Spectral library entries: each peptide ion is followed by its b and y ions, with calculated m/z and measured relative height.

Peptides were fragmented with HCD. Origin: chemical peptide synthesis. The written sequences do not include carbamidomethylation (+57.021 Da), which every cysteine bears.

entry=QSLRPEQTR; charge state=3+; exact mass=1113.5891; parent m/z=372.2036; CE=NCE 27
| m/z (Th) | Int. | label |
| :--- | :--- | :--- |
| 175.1190 | 14 | y1 |
| 216.0979 | 1 | b2 |
| 276.1666 | 20 | y2 |
| 315.6639 | 33 | y5++ |
| 393.7145 | 85 | y6++ |
| 404.2252 | 37 | y3 |
| 450.2565 | 100 | y7++ |
| 470.7460 | 6 | b8++ |
| 493.7725 | 89 | y8++ |
| 533.2678 | 21 | y4 |
| 630.3206 | 81 | y5 |
| 711.3784 | 3 | b6 |

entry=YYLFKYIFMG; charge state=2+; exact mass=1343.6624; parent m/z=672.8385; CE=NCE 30
| m/z (Th) | Int. | label |
| :--- | :--- | :--- |
| 207.0798 | 67 | y2 |
| 327.1339 | 100 | b2 |
| 354.1482 | 17 | y3 |
| 440.2180 | 31 | b3 |
| 467.2323 | 5 | y4 |
| 587.2864 | 12 | b4 |
| 630.2956 | 4 | y5 |
| 715.3813 | 14 | b5 |
| 758.3906 | 20 | y6 |
| 878.4447 | 34 | b6 |
| 905.4590 | 29 | y7 |
| 991.5287 | 39 | b7 |
| 1018.5430 | 35 | y8 |
| 1138.5972 | 47 | b8 |
| 1181.6063 | 6 | y9 |

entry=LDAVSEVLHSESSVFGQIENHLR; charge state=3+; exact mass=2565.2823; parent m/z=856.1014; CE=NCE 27
| m/z (Th) | Int. | label |
| :--- | :--- | :--- |
| 175.1190 | 10 | y1 |
| 229.1183 | 24 | b2 |
| 288.2030 | 10 | y2 |
| 300.1554 | 53 | b3 |
| 399.2238 | 16 | b4 |
| 483.7594 | 15 | y8++ |
| 539.3049 | 22 | y4 |
| 557.2936 | 35 | y9++ |
| 606.8278 | 6 | y10++ |
| 615.2985 | 7 | b6 |
| 668.3475 | 37 | y5 |
| 714.3668 | 15 | b7 |
| 758.3812 | 8 | y13++ |
| 781.4315 | 26 | y6 |
| 801.8972 | 14 | y14++ |
| 870.4266 | 41 | y15++ |
| 893.4363 | 7 | b17++ |
| 909.4901 | 10 | y7 |
| 926.9686 | 25 | y16++ |
| 949.9783 | 9 | b18++ |
| 964.5098 | 7 | b9 |
| 966.5115 | 52 | y8 |
| 976.5029 | 22 | y17++ |
| 1014.4996 | 7 | b19++ |
| 1041.0242 | 20 | y18++ |
| 1084.5402 | 100 | y19++ |
| 1113.5800 | 41 | y9 |
| 1134.0743 | 20 | y20++ |
| 1140.0505 | 6 | b21++ |
| 1169.5929 | 15 | y21++ |
| 1227.1064 | 10 | y22++ |
| 1267.6165 | 6 | b12 |
| 1453.7169 | 10 | b14 |
| 1600.7853 | 6 | b15 |

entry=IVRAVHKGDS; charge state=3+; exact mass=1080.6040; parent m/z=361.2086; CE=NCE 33
| m/z (Th) | Int. | label |
| :--- | :--- | :--- |
| 106.0499 | 29 | y1 |
| 185.1341 | 4 | b3++ |
| 213.1598 | 3 | b2 |
| 220.6526 | 3 | b4++ |
| 221.0768 | 4 | y2 |
| 272.1297 | 6 | y5++ |
| 338.7163 | 5 | b6++ |
| 369.2609 | 19 | b3 |
| 402.7638 | 22 | b7++ |
| 406.1932 | 42 | y4 |
| 431.2745 | 17 | b8++ |
| 435.2330 | 16 | y8++ |
| 440.2980 | 20 | b4 |
| 484.7672 | 100 | y9++ |
| 488.7880 | 10 | b9++ |
| 539.3664 | 23 | b5 |
| 543.2521 | 22 | y5 |
| 642.3206 | 2 | y6 |
| 676.4253 | 21 | b6 |
| 713.3577 | 5 | y7 |

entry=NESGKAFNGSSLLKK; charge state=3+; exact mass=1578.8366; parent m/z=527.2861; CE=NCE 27
| m/z (Th) | Int. | label |
| :--- | :--- | :--- |
| 147.1128 | 4 | y1 |
| 244.0928 | 20 | b2 |
| 275.2078 | 2 | y2 |
| 331.1248 | 2 | b3 |
| 366.7343 | 2 | y7++ |
| 388.2918 | 1 | y3 |
| 423.7558 | 3 | y8++ |
| 497.2900 | 3 | y9++ |
| 501.3759 | 1 | y4 |
| 532.8086 | 12 | y10++ |
| 588.4079 | 4 | y5 |
| 596.8561 | 2 | y11++ |
| 625.3668 | 14 | y12++ |
| 653.3253 | 12 | b13++ |
| 668.8828 | 100 | y13++ |
| 675.4399 | 3 | y6 |
| 732.4614 | 6 | y7 |
| 733.4041 | 13 | y14++ |
| 734.3468 | 23 | b7 |
| 846.5043 | 3 | y8 |
| 993.5728 | 2 | y9 |
| 1064.6099 | 2 | y10 |

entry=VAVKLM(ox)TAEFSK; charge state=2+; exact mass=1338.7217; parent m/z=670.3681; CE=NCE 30
| m/z (Th) | Int. | label |
| :--- | :--- | :--- |
| 147.1128 | 53 | y1 |
| 171.1128 | 73 | b2 |
| 234.1448 | 47 | y2 |
| 270.1812 | 27 | b3 |
| 381.2133 | 40 | y3 |
| 398.2762 | 13 | b4 |
| 510.2558 | 13 | y4 |
| 511.3603 | 27 | b5 |
| 535.7812 | 100 | y9++ |
| 581.2930 | 13 | y5 |
| 585.3154 | 93 | y10++ |
| 620.8339 | 53 | y11++ |
| 658.3956 | 7 | b6 |
| 682.3406 | 27 | y6 |
| 829.3760 | 60 | y7 |
| 942.4601 | 80 | y8 |
| 959.5230 | 27 | b9 |
| 1070.5551 | 47 | y9 |
| 1106.5914 | 13 | b10 |
| 1169.6234 | 13 | y10 |
| 1193.6234 | 13 | b11 |